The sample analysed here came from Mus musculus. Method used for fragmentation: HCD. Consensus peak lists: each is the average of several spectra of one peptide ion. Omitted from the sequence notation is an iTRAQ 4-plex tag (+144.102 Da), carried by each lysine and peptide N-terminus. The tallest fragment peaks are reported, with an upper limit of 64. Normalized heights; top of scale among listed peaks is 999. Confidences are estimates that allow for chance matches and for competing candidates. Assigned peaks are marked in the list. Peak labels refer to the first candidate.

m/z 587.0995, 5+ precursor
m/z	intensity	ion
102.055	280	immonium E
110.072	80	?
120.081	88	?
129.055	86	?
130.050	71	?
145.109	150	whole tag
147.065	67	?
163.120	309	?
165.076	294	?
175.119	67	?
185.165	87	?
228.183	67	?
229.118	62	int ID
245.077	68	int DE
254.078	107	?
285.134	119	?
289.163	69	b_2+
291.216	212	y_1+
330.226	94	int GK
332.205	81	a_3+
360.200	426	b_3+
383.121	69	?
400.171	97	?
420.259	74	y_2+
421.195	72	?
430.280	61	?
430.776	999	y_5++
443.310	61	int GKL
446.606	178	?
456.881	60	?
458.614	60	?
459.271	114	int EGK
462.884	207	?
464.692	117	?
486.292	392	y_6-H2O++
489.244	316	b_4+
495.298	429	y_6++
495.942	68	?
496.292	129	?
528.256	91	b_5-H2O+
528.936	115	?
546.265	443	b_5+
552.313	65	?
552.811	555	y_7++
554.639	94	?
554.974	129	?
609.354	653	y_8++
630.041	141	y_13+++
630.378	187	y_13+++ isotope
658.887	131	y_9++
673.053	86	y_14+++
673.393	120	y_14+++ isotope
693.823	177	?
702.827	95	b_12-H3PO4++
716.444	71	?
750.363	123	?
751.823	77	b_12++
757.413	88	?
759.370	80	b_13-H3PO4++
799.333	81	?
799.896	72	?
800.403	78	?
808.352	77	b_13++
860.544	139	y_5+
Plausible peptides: {"GSAEGSS(+79.97)DEEGKLVIDEPAKEK": "65%", "GSAEGS(+79.97)SDEEGKLVIDEPAKEK": "30%"}